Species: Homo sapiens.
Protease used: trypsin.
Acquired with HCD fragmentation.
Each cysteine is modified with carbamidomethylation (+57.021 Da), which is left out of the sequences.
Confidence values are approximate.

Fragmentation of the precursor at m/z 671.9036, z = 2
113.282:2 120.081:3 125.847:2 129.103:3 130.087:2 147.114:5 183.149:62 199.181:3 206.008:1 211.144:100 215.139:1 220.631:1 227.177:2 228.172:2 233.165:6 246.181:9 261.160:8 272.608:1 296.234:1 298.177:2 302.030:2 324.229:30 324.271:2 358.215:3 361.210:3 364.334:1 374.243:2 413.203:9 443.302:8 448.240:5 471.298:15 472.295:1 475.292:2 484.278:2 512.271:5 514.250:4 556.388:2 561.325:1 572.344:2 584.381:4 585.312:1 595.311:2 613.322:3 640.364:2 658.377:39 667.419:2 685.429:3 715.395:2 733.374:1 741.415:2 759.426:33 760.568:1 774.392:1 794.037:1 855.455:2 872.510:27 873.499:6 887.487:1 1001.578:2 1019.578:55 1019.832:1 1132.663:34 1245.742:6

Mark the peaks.
147.114	y1+ +K
246.181	y2+ +V
361.210	y3+ +D
448.240	y4+ +S
561.325	y5+ +L
658.377	y6+ +P
759.426	y7+ +T
872.510	y8+ +I
1019.578	y9+ +F
1132.663	y10+ +I
1245.742	y11+ +L
211.144	b2+ +PL
324.229	b3+ +I
471.298	b4+ +F
584.381	b5+ +I
685.429	b6+ +T
129.103	y1-H2O+
130.087	y1-NH3+
228.172	y2-H2O+
640.364	y6-H2O+
741.415	y7-H2O+
667.419	b6-H2O+
183.149	a2+
296.234	a3+
443.302	a4+
556.388	a5+
199.181	int LI-CO
215.139	int IT
227.177	int LI
233.165	int IF-CO
261.160	int IF
298.177	int PLS
374.243	int LIF
413.203	int PLSD
475.292	int IFIT
512.271	int PLSDV
120.081	imm F

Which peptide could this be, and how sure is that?
PLIFITPLSDVK, secure

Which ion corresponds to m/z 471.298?
m/z 471.298, ion b4+, the first 4 residues (PLIF), charge 1+.

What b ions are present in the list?
b2, b3, b4, b5 and b6.

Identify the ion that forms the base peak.
Assignment for m/z 211.144: b2+, i.e. the first 2 residues (PL), charge 1+.

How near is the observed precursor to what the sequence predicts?
With a calculated m/z of 671.9027, the error comes to +1.4 ppm.